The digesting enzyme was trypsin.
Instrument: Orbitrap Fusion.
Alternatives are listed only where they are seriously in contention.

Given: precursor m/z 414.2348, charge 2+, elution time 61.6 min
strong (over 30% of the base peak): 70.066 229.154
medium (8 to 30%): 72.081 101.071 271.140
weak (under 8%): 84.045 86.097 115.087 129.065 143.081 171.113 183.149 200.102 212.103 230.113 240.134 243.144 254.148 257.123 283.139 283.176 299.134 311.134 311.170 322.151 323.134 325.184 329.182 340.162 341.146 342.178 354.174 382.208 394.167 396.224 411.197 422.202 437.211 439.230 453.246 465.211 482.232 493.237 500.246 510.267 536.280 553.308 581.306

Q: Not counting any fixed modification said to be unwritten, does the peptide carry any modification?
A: No modification to report.

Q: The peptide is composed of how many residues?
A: Number of residues: 9.

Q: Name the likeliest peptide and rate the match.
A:
- AAQAGTVPL (prob. 99%)

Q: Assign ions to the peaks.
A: 229.154 -> y_2 | 143.081 -> b_2 | 271.140 -> b_3 | 342.178 -> b_4 | 500.246 -> b_6 | 482.232 -> b_6-H2O | 581.306 -> b_7-H2O | 115.087 -> a_2 | 243.144 -> a_3 | 129.065 -> internal-AG | 200.102 -> internal-AQ | 212.103 -> internal-AGT-H2O | 230.113 -> internal-AGT | 257.123 -> internal-QAG | 329.182 -> internal-AGTV | 70.066 -> immonium P | 72.081 -> immonium V | 84.045 -> immonium Q-NH3 | 86.097 -> immonium L/I | 101.071 -> immonium Q

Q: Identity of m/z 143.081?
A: m/z 143.081 is assigned as b_2, that is, the first 2 residues (AA), charge 1+.